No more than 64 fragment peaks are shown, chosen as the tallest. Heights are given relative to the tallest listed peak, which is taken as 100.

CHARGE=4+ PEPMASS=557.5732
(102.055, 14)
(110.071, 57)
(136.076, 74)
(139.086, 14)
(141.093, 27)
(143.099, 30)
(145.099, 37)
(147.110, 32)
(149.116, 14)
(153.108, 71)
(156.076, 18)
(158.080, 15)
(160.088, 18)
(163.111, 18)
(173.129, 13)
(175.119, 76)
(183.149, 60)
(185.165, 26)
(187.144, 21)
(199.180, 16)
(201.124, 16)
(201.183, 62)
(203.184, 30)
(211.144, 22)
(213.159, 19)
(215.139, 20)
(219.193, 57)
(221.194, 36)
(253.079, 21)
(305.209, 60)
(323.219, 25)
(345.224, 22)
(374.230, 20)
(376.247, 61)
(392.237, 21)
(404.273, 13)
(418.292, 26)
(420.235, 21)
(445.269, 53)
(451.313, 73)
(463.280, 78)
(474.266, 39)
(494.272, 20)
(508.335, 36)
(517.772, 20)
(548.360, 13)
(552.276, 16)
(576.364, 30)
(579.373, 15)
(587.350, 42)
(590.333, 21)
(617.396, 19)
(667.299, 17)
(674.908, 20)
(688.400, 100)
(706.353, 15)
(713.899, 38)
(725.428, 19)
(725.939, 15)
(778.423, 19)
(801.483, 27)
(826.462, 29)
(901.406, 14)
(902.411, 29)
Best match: (itraq8)-ASLSDTDK(itraq8)ITLEVAR
Conf.: 0.99
Calculated monoisotopic mass: 2226.2681 Da
Precursor mass error: -2.0 ppm
Backbone bonds with an ion: 12 of 14
Observed mass: 2226.264 Da
Ions assigned:
* 102.055 = immonium E
* 175.119 = y1
* 345.224 = y3
* 376.247 = b1
* 392.237 = y7-H2O^2
* 445.269 = b2-H2O
* 463.280 = b2
* 474.266 = y4
* 576.364 = b3
* 587.350 = y5
* 617.396 = y8^2
* 674.908 = y9^2
* 688.400 = y6
* 713.899 = b8^2
* 725.428 = y10^2
* 778.423 = b5
* 801.483 = y7
* 826.462 = y12^2

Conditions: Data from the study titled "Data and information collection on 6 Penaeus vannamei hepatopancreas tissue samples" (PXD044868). Material from Penaeus vannamei was analysed. Conditions of this sample: material: hepatopancreas; treatment: white spot syndrome virus infection; time: 12 h post infection. Proteins were proteolysed with trypsin. Acquisition instrument: Q Exactive HF.